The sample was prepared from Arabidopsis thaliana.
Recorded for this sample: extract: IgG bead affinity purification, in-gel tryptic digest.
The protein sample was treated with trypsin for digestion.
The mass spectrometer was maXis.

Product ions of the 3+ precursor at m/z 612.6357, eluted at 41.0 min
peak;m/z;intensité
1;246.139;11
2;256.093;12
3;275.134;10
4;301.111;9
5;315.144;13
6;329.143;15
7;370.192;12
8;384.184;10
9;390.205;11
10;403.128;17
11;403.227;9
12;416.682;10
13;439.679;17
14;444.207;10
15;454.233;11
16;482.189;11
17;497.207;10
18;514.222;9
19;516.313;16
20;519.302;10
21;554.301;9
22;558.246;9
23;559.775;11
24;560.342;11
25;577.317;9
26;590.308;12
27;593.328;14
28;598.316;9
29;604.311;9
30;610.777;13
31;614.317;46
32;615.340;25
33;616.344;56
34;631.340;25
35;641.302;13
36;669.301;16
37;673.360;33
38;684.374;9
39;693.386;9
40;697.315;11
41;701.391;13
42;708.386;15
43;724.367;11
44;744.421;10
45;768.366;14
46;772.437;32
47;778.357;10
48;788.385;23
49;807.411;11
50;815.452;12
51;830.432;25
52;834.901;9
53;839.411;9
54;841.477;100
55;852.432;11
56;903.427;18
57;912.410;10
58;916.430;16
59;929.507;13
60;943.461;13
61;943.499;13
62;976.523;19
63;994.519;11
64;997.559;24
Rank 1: GTDM(+15.99)PSPHGVPIDLLDR (99%)
Modified residues: oxidation on M4 | Precursor mass error: -1.7 ppm | Neutral mass: 1834.885 Da | Order taken from the database: G1-T2, D3-M4, P5-S6, P7-H8, G9-V10, L15-R17
What each peak is:
- 841.477: y7
- 616.344: y11 2+
- 614.317: y5-NH3
- 631.340: y5
- 997.559: y9
- 403.128: b4-H2O
- 439.679: b9-H2O 2+
- 516.313: y4
- 708.386: y13 2+
- 256.093: b3-H2O
- 807.411: y15-CH4SO 2+
- 744.421: y6
- 403.227: y3
- 839.411: y15 2+